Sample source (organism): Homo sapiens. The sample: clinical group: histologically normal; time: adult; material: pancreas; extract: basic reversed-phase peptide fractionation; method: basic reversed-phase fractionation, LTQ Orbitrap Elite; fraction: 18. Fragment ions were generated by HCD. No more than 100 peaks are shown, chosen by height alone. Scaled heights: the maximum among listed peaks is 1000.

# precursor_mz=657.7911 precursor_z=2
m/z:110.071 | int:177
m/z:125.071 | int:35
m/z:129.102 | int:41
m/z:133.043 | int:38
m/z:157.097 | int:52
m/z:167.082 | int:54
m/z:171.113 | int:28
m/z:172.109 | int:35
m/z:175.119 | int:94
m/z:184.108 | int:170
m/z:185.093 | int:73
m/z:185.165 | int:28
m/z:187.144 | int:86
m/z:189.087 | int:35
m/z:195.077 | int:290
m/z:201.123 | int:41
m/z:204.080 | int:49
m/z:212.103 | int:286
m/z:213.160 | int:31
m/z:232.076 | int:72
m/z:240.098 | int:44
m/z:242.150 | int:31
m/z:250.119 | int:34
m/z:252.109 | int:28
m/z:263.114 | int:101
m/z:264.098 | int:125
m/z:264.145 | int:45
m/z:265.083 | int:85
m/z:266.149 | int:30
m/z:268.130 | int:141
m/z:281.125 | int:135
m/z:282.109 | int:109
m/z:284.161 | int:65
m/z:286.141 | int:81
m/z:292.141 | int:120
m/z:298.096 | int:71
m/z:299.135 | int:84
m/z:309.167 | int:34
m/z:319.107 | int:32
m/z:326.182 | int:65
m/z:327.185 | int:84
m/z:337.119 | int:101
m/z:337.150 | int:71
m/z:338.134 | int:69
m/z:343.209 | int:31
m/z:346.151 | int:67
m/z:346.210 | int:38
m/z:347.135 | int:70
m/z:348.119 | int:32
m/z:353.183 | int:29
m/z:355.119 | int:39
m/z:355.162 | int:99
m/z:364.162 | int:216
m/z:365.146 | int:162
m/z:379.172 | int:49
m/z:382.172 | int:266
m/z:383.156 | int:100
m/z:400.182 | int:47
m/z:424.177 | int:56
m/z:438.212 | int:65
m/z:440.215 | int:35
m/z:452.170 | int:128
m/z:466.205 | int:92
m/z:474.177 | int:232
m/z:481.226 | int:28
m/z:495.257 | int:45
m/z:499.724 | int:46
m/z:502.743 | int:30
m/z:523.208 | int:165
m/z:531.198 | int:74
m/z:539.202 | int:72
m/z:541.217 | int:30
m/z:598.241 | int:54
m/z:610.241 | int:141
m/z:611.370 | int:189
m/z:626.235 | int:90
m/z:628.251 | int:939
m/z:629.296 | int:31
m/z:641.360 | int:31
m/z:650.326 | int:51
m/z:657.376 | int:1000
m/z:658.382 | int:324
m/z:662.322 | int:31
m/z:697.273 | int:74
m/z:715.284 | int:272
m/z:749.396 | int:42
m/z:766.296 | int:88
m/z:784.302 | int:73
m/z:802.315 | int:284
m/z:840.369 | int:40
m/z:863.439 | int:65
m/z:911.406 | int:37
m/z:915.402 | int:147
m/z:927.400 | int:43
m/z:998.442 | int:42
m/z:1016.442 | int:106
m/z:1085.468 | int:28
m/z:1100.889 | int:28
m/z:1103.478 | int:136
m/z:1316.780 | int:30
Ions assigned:
| m/z | ion |
|---|---|
| 337.119 | y3 |
| 474.177 | y4 |
| 531.198 | y5 |
| 628.251 | y6 |
| 715.284 | y7 |
| 802.315 | y8 |
| 915.402 | y9 |
| 1016.442 | y10 |
| 1103.478 | y11 |
| 212.103 | b2 |
| 299.135 | b3 |
| 400.182 | b4 |
| 319.107 | y3-H2O |
| 610.241 | y6-H2O |
| 697.273 | y7-H2O |
| 784.302 | y8-H2O |
| 998.442 | y10-H2O |
| 499.724 | y10-H2O^2 |
| 1085.468 | y11-H2O |
| 195.077 | b2-NH3 |
| 281.125 | b3-H2O |
| 282.109 | b3-NH3 |
| 382.172 | b4-H2O |
| 383.156 | b4-NH3 |
| 495.257 | b5-H2O |
| 481.226 | b10-NH3^2 |
| 184.108 | a2 |
| 157.097 | int(PS-CO) |
| 167.082 | int(PS-H2O) |
| 185.093 | int(PS) |
| 189.087 | int(ST) |
| 201.123 | int(IS) |
| 204.080 | int(C[Carbamidomethyl]A-CO) |
| 232.076 | int(C[Carbamidomethyl]A) |
| 268.130 | int(PST-H2O) |
| 286.141 | int(PST) |
| 292.141 | int(PGH) |
| 298.096 | int(HC[Carbamidomethyl]) |
| 355.119 | int(GHC[Carbamidomethyl]) |
| 379.172 | int(SPGH) |
| 452.170 | int(PGHC[Carbamidomethyl]) |
| 523.208 | int(PGHC[Carbamidomethyl]A) |
| 110.071 | Imm-H |
| 133.043 | Imm-C(cam) |
Rank 1: NPSTISSPGHC[Carbamidomethyl]AS [confident, 99%]
Monoisotopic mass: 1313.5670 Da
Mass error: +0.5 ppm
Share of listed intensity explained: 55%
Backbone bonds with an ion: 9 of 12
Protein match: Regenerating islet-derived protein 3-alpha (REG3A, Q06141)
Protein positions: 136-148
Protein's organism: Homo sapiens
Observed mass: 1313.568 Da